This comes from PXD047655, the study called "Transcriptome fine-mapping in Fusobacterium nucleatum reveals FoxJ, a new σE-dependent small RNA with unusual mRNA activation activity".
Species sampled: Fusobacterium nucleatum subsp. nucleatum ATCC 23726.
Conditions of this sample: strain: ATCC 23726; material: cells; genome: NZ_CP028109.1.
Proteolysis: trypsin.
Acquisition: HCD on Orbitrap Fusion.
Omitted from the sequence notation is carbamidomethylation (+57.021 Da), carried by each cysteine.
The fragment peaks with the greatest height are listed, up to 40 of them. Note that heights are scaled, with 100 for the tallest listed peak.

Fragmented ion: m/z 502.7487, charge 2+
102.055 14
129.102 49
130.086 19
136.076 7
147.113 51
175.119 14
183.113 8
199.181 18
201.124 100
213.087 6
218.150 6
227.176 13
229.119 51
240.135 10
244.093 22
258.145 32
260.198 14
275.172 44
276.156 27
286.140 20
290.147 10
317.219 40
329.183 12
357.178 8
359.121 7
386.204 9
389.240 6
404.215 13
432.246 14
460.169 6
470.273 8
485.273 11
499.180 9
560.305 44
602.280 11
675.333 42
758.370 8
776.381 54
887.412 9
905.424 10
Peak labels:
147.113	y(1) +K
260.198	y(2) +I
317.219	y(3) +G
432.246	y(4) +D
560.305	y(6) +GA
675.333	y(7) +N(deam)
776.381	y(8) +T
905.424	y(9) +E
229.119	b(2) +VE
129.102	y(1)-H2O
130.086	y(1)-NH3
485.273	y(5)-H2O
758.370	y(8)-H2O
887.412	y(9)-H2O
201.124	a(2)
244.093	int. N(deam)GA
286.140	int. DGI
357.178	int. ADGI
359.121	int. N(deam)GAD
102.055	imm. E
Hits:
#1 VETN(deam)GADGIK, 0.99
Chemical formula: C41H69N11O18
Precursor error: +0.6 ppm
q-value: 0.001
Organism: Fusobacterium nucleatum